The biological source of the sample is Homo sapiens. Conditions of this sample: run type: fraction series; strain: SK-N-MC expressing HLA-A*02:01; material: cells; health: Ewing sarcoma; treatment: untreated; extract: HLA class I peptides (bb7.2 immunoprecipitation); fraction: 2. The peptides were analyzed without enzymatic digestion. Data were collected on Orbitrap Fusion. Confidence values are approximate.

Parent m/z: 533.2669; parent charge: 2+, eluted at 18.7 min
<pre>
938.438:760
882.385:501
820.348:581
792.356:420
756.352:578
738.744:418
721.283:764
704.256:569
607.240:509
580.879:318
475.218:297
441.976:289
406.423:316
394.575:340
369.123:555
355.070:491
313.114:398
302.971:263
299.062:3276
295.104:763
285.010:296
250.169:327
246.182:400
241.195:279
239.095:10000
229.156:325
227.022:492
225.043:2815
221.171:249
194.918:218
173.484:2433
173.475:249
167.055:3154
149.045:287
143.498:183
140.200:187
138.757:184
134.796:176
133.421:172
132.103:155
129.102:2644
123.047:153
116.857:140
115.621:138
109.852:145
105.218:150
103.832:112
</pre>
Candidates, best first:
  KSDEM(+15.99)NVKV (90%)
Bond coverage: 3 of 8
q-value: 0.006
From protein: Myosin light polypeptide 6 (MYL6, P60660)
Residues: 56-64
Measured neutral mass: 1064.519 Da
Fragment annotation:
y2-NH3	229.156
y2	246.182
b5	607.240
b6-NH3	704.256
b6	721.283
b7-CH4SO	756.352
a7	792.356
b7	820.348